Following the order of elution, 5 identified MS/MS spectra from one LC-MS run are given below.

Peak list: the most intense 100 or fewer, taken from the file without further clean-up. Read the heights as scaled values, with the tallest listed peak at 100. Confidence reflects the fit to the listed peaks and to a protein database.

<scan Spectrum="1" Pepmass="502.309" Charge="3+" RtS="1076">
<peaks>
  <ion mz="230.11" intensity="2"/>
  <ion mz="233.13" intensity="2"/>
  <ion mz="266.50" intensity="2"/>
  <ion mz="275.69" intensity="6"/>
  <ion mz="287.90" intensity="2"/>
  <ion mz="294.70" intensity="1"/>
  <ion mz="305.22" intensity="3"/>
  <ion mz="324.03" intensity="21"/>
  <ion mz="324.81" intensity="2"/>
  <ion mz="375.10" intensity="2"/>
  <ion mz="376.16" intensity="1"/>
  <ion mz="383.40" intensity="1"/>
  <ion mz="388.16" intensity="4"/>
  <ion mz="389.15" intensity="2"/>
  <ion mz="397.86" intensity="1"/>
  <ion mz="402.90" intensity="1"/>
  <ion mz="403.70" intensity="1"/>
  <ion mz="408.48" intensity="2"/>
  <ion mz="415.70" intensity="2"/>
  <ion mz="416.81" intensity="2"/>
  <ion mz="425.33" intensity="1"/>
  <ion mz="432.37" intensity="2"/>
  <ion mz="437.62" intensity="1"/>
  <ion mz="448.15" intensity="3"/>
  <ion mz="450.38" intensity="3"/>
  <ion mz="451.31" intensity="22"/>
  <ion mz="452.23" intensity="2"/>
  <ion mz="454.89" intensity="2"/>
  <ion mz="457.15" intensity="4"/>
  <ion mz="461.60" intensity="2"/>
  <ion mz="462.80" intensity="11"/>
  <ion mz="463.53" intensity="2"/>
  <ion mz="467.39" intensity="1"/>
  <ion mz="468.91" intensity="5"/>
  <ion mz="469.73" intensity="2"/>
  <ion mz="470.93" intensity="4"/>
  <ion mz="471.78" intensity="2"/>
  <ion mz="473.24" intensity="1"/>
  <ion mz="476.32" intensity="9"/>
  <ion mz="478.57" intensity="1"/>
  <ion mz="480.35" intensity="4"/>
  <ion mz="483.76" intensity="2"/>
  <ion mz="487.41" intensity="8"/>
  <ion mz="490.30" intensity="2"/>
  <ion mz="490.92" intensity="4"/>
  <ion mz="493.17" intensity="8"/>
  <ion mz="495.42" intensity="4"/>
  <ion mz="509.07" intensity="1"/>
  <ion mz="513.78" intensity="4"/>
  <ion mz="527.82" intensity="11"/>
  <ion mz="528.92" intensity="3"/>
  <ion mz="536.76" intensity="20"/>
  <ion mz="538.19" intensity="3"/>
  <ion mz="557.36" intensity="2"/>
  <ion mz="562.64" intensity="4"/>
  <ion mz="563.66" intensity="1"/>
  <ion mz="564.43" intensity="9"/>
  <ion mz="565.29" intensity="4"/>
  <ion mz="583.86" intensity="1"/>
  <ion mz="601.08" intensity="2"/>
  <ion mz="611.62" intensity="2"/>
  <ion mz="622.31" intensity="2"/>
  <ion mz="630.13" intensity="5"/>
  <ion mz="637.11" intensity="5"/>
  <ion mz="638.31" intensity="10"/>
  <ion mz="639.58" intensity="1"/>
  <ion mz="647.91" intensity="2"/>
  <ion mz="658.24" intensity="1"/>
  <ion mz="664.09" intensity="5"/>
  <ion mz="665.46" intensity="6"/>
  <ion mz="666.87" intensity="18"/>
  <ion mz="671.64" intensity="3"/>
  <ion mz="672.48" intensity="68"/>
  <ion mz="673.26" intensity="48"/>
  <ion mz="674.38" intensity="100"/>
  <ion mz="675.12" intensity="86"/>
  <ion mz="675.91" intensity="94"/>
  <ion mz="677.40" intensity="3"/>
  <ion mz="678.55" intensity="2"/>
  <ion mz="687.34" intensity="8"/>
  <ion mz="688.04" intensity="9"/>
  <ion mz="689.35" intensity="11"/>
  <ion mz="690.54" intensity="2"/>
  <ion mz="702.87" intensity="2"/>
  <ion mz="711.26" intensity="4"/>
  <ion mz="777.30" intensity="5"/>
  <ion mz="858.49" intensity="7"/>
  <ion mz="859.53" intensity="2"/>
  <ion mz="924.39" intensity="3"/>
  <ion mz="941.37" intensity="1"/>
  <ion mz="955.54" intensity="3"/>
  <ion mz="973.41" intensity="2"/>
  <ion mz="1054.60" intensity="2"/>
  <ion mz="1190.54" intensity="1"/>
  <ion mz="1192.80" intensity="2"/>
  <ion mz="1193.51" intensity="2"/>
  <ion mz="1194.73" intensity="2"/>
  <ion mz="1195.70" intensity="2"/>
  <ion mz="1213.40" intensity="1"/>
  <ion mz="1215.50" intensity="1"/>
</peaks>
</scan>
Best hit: (itraq8)-ARDFFLK(itraq8) (prob. 0.90)
Formula: C57[13C]14H113N17[15N]2O16
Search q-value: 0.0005
Species: Saccharomyces cerevisiae
Measured neutral mass: 1503.905 Da
Peak identities: 451.31 (y1); 564.43 (y2); 858.49 (y4); 487.41 (y5++); 324.03 (b3++); 527.82 (b6++); 452.23 (y1 M+1); 859.53 (y4 M+1)

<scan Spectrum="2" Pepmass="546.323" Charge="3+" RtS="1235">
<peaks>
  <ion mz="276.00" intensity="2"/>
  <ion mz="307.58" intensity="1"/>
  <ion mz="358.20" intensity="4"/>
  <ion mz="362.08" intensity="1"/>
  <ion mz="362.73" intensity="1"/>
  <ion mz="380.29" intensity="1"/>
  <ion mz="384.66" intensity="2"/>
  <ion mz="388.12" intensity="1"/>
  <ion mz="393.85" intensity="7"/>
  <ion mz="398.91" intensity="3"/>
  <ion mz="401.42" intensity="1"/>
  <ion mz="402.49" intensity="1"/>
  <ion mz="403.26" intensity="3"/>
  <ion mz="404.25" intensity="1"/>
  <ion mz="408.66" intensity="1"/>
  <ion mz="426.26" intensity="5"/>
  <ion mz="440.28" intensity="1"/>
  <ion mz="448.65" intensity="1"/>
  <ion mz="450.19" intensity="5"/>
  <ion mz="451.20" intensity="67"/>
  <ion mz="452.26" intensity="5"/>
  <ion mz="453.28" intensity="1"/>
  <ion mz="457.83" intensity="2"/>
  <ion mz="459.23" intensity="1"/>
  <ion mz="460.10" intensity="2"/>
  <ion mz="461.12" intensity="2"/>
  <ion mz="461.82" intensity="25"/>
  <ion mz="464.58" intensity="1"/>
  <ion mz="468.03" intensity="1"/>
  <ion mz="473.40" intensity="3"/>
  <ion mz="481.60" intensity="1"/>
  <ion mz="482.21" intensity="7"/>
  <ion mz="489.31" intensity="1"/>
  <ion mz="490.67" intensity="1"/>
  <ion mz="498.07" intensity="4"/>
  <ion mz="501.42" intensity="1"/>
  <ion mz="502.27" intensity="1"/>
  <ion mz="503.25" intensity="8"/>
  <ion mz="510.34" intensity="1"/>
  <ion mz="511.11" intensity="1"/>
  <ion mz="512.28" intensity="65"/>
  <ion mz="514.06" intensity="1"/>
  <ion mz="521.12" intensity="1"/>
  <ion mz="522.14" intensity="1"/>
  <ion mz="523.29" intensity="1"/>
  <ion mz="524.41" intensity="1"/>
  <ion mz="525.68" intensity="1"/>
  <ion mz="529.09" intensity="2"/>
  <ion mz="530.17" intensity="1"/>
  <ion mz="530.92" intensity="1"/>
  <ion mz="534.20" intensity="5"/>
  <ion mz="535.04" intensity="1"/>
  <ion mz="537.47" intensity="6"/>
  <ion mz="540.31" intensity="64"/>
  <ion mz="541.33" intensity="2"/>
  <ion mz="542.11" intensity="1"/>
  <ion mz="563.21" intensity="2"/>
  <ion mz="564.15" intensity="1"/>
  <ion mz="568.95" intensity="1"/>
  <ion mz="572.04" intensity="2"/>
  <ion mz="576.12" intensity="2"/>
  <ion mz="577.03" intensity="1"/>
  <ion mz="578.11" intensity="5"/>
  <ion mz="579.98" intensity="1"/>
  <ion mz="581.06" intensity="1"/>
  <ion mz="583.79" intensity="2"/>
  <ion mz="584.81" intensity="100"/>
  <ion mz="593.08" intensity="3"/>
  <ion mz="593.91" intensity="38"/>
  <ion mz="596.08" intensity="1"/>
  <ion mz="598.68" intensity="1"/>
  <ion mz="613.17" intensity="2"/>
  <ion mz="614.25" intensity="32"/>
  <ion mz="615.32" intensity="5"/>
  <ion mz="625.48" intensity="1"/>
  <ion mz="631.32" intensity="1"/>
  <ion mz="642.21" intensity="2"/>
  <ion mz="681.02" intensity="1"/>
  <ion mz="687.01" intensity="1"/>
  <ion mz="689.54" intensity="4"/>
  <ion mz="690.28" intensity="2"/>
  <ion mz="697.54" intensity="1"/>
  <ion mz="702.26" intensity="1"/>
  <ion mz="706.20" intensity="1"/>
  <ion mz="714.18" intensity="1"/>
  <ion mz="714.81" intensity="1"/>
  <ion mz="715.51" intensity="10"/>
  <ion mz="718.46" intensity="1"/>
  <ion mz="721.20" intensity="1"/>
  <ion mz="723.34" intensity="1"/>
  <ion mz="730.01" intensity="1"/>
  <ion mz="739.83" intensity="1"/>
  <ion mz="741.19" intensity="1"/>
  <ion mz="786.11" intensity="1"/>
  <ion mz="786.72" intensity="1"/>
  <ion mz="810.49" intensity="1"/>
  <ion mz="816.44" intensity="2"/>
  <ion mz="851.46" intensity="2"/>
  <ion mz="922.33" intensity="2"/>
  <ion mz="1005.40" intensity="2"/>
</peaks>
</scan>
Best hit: (itraq8)-GTLFQATYK(itraq8) (prob. 0.99)
Formula: C62[13C]14H121N17[15N]2O20
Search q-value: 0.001
Species: Saccharomyces cerevisiae
Measured neutral mass: 1635.947 Da
Peak identities: 451.20 (y1); 614.25 (y2); 715.51 (y3); 358.20 (y3++); 393.85 (y4++); 851.46 (b5); 426.26 (b5++); 922.33 (b6); 461.82 (b6++); 512.28 (b7++); 593.91 (b8++); 384.66 (y4-H2O++); 503.25 (b7-H2O++); 584.81 (b8-H2O++); 540.31 (p-H2O+++); 452.26 (y1 M+1); 615.32 (y2 M+1)

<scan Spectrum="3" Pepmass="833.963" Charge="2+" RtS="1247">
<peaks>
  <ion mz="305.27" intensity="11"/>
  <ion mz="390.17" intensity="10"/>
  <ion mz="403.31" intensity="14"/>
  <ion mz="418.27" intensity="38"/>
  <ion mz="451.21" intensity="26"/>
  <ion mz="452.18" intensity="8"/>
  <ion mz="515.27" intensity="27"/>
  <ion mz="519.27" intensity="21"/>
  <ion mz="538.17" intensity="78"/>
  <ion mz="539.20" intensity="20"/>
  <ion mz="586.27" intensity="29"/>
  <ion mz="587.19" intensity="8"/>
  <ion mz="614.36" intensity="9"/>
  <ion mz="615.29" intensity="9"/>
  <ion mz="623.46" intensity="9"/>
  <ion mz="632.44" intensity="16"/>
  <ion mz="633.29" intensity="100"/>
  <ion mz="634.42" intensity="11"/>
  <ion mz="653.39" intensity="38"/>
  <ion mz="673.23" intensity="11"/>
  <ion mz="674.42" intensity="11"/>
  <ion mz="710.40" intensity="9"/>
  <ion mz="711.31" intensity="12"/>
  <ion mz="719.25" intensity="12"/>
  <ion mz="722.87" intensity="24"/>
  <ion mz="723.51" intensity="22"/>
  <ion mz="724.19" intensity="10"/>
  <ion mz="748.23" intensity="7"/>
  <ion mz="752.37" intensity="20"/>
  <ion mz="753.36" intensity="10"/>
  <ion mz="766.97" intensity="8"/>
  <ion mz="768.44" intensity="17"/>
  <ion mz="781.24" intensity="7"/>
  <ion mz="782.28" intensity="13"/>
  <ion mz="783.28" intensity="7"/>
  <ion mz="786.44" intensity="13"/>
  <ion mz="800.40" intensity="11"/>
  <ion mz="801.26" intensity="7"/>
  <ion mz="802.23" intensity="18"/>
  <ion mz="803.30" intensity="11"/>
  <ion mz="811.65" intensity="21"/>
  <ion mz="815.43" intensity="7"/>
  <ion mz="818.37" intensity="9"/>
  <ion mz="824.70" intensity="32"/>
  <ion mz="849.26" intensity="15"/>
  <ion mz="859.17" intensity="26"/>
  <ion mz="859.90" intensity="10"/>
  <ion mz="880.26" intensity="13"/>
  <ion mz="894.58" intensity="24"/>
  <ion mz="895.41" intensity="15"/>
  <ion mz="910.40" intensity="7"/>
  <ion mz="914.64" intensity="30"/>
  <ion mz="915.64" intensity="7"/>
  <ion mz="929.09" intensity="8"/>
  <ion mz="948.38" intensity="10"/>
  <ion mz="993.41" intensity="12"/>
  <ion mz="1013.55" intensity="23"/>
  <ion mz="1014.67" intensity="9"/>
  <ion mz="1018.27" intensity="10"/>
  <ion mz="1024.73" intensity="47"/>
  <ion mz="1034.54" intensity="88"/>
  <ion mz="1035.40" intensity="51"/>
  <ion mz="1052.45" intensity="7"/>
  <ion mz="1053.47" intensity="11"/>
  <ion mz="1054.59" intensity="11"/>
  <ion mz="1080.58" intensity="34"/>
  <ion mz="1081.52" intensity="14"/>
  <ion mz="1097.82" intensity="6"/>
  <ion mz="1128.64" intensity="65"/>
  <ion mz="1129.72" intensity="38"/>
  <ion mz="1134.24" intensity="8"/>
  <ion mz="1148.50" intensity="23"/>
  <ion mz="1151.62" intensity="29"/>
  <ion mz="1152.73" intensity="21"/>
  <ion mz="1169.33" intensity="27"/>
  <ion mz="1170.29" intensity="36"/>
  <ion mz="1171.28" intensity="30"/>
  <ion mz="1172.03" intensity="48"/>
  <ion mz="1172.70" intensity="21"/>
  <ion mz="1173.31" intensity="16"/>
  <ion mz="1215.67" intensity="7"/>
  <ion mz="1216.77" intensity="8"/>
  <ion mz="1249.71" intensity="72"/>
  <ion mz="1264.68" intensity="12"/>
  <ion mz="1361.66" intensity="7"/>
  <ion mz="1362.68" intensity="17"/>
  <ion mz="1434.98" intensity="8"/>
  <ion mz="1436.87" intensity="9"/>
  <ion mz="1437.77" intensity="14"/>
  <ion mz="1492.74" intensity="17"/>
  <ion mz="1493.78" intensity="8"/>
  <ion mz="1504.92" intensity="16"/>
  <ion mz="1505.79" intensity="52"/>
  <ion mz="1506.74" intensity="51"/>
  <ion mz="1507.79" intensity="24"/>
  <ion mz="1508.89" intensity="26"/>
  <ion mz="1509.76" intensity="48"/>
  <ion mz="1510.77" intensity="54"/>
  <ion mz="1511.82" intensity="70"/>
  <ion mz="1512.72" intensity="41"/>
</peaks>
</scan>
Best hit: (itraq8)-LTISVTDTEVER (prob. 0.99)
Formula: C64[13C]7H123N18[15N]O26
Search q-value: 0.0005
Species: Saccharomyces cerevisiae
Measured neutral mass: 1665.911 Da
Peak identities: 403.31 (y3); 633.29 (y5); 748.23 (y6); 849.26 (y7); 948.38 (y8); 1148.50 (y10); 1249.71 (y11); 418.27 (b1); 519.27 (b2); 632.44 (b3); 818.37 (b5); 1034.54 (b7); 1264.68 (b9); 1492.74 (b11); 614.36 (b3-H2O); 800.40 (b5-H2O); 824.70 (p-H2O++); 634.42 (y5 M+1); 801.26 (b5-H2O M+1); 1493.78 (b11 M+1)

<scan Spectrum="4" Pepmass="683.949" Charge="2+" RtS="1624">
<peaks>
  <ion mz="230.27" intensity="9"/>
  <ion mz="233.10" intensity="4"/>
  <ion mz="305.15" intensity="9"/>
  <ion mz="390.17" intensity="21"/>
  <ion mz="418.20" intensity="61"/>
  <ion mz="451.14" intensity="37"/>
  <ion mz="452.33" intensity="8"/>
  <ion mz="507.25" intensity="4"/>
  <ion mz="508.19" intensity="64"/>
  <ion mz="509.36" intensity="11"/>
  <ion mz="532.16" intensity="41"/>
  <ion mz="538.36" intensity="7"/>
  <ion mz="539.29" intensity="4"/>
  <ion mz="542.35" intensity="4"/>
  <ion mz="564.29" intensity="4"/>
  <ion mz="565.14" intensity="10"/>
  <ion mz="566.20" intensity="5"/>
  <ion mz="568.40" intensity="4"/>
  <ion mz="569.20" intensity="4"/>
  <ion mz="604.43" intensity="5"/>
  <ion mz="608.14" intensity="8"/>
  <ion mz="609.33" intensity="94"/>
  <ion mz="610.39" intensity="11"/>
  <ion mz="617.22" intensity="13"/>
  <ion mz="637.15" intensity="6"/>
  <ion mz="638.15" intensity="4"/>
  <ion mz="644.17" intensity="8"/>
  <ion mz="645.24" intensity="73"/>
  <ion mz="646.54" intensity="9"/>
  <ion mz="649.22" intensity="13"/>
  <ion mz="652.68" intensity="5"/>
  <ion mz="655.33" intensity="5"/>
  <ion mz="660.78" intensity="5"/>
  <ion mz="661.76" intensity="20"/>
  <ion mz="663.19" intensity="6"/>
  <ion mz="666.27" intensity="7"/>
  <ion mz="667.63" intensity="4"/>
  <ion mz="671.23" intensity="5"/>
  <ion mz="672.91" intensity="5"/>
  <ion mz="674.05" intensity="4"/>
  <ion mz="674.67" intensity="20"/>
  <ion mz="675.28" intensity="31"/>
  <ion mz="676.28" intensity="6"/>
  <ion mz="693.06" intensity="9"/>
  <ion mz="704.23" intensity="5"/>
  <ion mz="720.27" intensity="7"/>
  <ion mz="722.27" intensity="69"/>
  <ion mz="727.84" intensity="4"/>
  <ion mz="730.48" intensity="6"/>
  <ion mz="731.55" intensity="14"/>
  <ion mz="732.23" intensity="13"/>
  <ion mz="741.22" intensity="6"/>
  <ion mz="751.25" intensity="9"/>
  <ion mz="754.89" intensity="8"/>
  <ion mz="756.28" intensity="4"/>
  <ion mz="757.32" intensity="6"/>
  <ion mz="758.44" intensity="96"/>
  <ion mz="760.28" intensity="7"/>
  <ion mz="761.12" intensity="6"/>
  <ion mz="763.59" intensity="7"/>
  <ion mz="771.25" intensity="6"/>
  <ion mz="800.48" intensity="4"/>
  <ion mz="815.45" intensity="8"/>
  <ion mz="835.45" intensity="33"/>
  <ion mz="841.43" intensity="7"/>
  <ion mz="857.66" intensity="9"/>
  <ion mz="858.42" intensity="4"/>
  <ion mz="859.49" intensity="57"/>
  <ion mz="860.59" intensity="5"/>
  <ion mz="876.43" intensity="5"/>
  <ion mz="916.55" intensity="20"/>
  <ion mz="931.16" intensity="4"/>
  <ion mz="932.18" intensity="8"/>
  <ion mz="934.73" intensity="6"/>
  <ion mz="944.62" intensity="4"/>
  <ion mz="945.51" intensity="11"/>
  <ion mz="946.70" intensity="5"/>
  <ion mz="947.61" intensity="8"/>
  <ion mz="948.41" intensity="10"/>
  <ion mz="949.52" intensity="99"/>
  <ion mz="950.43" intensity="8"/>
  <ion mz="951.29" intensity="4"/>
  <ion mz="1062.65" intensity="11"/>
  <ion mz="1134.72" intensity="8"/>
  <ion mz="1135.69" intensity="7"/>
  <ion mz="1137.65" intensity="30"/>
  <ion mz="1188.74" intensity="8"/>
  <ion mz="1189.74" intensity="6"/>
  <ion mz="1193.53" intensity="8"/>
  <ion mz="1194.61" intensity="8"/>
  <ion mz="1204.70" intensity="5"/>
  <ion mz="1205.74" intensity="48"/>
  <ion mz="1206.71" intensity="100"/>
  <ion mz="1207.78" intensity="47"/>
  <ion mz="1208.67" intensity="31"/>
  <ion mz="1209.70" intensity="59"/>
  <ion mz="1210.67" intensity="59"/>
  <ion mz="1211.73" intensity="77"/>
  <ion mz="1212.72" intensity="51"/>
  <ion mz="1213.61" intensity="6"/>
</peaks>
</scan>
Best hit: (itraq8)-LNLLTGK(itraq8) (prob. 0.99)
Formula: C48[13C]14H111N15[15N]2O16
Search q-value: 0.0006
Measured neutral mass: 1365.883 Da
Peak identities: 451.14 (y1); 508.19 (y2); 609.33 (y3); 722.27 (y4); 835.45 (y5); 949.52 (y6); 418.20 (b1); 532.16 (b2); 645.24 (b3); 758.44 (b4); 859.49 (b5); 916.55 (b6); 841.43 (b5-H2O); 390.17 (a1); 617.22 (a3); 674.67 (p-H2O++); 452.33 (y1 M+1); 509.36 (y2 M+1); 610.39 (y3 M+1); 860.59 (b5 M+1); 950.43 (y6 M+1)

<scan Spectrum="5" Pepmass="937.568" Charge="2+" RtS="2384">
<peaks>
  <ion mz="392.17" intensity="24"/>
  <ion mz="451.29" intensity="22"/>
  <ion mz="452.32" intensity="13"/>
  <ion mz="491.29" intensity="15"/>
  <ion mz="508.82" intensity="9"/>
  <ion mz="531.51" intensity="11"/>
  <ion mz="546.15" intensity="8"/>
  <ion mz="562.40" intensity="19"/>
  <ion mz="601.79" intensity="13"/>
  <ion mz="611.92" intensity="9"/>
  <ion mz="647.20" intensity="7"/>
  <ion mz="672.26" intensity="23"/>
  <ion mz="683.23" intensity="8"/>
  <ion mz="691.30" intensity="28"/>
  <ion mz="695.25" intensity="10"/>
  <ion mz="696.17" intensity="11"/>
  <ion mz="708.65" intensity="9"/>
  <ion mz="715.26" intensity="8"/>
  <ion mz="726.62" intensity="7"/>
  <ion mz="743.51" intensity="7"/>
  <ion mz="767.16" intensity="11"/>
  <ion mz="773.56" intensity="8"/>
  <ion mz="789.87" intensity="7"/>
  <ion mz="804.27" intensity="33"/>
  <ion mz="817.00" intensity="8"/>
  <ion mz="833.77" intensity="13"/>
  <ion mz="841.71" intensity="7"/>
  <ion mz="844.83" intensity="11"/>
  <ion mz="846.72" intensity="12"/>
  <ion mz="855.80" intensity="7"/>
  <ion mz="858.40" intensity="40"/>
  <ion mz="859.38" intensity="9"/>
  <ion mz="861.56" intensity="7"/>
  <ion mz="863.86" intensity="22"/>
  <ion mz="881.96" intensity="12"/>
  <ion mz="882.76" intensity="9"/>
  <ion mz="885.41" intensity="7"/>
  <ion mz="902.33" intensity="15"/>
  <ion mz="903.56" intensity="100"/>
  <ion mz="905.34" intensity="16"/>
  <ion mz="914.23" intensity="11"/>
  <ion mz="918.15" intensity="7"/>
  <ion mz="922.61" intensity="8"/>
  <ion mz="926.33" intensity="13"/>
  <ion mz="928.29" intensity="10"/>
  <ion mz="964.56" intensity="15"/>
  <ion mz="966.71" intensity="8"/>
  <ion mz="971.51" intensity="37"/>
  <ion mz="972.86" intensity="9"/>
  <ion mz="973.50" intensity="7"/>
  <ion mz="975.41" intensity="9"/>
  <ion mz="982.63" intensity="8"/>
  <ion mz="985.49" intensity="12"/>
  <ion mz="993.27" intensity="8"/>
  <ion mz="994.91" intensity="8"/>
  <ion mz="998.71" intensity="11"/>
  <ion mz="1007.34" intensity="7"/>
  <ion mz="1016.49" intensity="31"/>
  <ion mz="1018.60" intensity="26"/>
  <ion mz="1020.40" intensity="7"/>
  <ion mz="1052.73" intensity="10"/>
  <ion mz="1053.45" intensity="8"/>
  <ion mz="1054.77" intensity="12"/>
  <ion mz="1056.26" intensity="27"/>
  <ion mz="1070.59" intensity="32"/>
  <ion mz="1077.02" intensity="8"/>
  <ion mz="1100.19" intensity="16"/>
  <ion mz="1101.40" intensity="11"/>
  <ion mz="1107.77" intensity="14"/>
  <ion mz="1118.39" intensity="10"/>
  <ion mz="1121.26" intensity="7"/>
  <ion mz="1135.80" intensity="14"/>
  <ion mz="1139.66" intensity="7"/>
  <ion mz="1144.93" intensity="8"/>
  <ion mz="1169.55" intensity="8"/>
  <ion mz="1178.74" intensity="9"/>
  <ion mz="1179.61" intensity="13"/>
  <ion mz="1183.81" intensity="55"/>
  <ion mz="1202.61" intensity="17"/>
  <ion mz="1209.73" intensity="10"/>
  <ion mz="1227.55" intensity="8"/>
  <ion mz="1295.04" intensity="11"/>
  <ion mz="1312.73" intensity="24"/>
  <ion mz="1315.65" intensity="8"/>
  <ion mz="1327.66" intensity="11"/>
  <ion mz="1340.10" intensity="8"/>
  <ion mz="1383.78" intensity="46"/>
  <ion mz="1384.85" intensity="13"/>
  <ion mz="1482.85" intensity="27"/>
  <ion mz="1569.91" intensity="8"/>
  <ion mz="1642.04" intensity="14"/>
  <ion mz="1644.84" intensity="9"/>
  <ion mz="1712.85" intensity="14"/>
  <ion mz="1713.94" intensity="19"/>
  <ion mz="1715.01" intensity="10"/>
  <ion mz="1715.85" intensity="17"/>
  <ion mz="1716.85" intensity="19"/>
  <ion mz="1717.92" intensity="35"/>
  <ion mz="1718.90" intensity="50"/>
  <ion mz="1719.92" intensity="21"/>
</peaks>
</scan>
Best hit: (itraq8)-SVAELVIGEIISLAR (prob. 0.99)
Formula: C77[13C]7H148N21[15N]O25
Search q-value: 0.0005
Species: Saccharomyces cerevisiae
Measured neutral mass: 1873.121 Da
Peak identities: 672.26 (y6); 858.40 (y8); 971.51 (y9); 1070.59 (y10); 1183.81 (y11); 1312.73 (y12); 1383.78 (y13); 1482.85 (y14); 392.17 (b1); 491.29 (b2); 562.40 (b3); 691.30 (b4); 804.27 (b5); 903.56 (b6); 1016.49 (b7); 1202.61 (b9); 1315.65 (b10); 885.41 (b6-H2O); 859.38 (y8 M+1); 1384.85 (y13 M+1)

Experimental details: Source species: Saccharomyces cerevisiae. Yeast digests labelled with TMTpro following the SL-TMT protocol; analysed on Orbitrap Fusion/Fusion Lumos by real-time search SPS-MS3 or high-resolution MS2. Digestion: trypsin. The fragmentation method was CID. Fragment tolerance: 0.5 m/z.